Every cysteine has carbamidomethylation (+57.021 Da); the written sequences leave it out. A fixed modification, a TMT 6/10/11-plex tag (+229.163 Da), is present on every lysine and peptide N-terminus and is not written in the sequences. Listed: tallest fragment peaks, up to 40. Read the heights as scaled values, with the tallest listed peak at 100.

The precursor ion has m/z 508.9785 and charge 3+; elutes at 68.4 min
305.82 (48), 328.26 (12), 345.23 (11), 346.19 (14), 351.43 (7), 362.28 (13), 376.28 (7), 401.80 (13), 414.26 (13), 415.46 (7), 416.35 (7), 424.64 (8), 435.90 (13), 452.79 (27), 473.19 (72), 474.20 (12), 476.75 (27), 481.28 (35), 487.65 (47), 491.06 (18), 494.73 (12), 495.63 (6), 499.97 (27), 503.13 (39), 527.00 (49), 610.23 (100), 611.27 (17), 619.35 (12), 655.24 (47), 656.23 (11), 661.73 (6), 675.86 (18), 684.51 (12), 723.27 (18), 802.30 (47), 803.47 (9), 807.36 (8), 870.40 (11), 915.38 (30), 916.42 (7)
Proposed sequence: AIIQFLHGQLR (prob. 99%)
Mods: only the fixed ones; Calculated monoisotopic mass: 1523.9139 Da; Share of listed intensity explained: 70%; Bond coverage: 8 of 10; From protein: Small glutamine-rich tetratricopeptide repeat-containing protein alpha (Sgta, Q8BJU0); Protein positions: 10-20; Precursor neutral mass: 1523.914 Da
Identified fragments:
610.23,y5
473.19,y4
527.00,b7++
305.82,y5++
655.24,b4
802.30,b5
503.13,prec-H2O+++
915.38,b6
499.97,y8++
723.27,y6
675.86,b10++
611.27,y5 isotope
414.26,b2
401.80,b5++
362.28,y6++
435.90,y7++
619.35,b9++
474.20,y4 isotope
870.40,y7
656.23,b4 isotope
803.47,b5 isotope
916.42,b6 isotope

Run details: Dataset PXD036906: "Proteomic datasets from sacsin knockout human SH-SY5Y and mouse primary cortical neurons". Derived from Mus musculus. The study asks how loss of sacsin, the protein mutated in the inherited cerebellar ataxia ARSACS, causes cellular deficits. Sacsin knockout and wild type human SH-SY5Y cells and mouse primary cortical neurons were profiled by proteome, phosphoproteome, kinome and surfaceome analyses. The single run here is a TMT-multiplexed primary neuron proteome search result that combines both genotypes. Proteolytic enzyme: trypsin. The data were collected using CID fragmentation. Fragments were measured at unit resolution, so match them within 0.5 m/z.